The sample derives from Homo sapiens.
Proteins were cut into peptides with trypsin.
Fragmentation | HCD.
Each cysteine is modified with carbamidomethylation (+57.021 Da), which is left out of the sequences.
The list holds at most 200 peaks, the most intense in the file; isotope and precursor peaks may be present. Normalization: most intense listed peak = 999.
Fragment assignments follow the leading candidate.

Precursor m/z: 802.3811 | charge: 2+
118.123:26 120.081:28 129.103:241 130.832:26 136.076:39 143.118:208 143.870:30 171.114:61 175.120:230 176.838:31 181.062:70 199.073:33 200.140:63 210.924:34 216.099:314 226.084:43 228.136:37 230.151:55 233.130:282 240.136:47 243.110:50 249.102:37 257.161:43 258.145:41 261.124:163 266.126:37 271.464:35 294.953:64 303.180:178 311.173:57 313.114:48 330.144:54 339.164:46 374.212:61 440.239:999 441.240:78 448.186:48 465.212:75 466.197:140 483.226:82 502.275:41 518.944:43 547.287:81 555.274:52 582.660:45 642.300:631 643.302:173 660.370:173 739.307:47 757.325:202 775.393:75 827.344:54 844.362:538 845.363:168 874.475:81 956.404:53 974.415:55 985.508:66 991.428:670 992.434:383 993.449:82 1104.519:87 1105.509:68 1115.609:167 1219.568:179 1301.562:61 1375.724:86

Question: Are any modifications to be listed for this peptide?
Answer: Yes: deamidation on N9.

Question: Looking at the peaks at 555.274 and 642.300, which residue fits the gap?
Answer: gap=87.026; residue=serine (S); residue mass=87.032

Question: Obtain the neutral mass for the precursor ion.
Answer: The value is 1602.748 Da, the product of (m/z − 1.00728) and 2.

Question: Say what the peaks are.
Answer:
120.081 immonium F
143.118 a2
171.114 b2
175.120 y1
200.140 int. NL-CO
216.099 int. SQ
228.136 int. NL
230.151 a3
240.136 b3-H2O
243.110 int. QN
258.145 b3
266.126 int. HQ
303.180 y2
330.144 int. SQN
440.239 y3
441.240 y3 M+1
483.226 b5-NH3
555.274 y4
642.300 y5
643.302 y5 M+1
757.325 y6
844.362 y7
845.363 y7 M+1
974.415 y8-NH3
991.428 y8
992.434 y8 M+1
1104.519 y9

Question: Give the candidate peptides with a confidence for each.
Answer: {"GLSQNLFSN[+0.9840]SDHQR": 0.99}